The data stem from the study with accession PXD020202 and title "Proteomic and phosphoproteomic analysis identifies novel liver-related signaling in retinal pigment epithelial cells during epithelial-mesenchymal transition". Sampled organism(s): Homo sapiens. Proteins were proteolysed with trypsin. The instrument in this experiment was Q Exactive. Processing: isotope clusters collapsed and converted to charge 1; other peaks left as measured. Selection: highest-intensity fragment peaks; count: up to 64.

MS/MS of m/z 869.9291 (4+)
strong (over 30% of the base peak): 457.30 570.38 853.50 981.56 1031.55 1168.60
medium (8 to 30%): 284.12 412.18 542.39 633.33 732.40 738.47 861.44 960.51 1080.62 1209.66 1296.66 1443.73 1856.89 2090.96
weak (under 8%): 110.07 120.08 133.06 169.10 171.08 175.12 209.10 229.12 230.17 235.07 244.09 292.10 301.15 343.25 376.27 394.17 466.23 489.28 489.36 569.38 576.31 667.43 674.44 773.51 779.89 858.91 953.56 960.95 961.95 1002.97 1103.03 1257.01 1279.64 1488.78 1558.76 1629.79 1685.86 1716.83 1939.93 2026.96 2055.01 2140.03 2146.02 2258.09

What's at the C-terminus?
Arginine, written R.

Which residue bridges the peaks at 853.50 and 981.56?
Here the gap is 128.06, a match for glutamine (Q) with its residue mass of 128.06.

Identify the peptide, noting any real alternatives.
(+229.16)-LNIPADQVELSM(+15.99)GM(+15.99)SADFQHAVEVGSTNVR
Estimated probability: 0.99

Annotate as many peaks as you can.
175.12 -> y1, 489.28 -> y4, 576.31 -> y5, 633.33 -> y6, 732.40 -> y7, 861.44 -> y8, 960.51 -> y9, 1031.55 -> y10, 1168.60 -> y11, 1296.66 -> y12, 1443.73 -> y13, 1558.76 -> y14, 779.89 -> y14²⁺, 1629.79 -> y15, 1716.83 -> y16, 858.91 -> y16²⁺, 960.95 -> y18²⁺, 343.25 -> b1, 457.30 -> b2, 570.38 -> b3, 667.43 -> b4, 738.47 -> b5, 853.50 -> b6, 981.56 -> b7, 1080.62 -> b8, 1209.66 -> b9, 1279.64 -> y12-NH3, 1856.89 -> y18-CH4SO, 2090.96 -> y20-CH4SO, 542.39 -> a3, 953.56 -> a7, 169.10 -> internal-PA, 209.10 -> internal-HA, 229.12 -> internal-VE, 235.07 -> internal-SM(+15.99), 244.09 -> internal-DQ, 284.12 -> internal-PAD, 292.10 -> internal-SM(+15.99)G, 412.18 -> internal-PADQ, 110.07 -> imm H, 120.08 -> imm F, 230.17 -> tag ion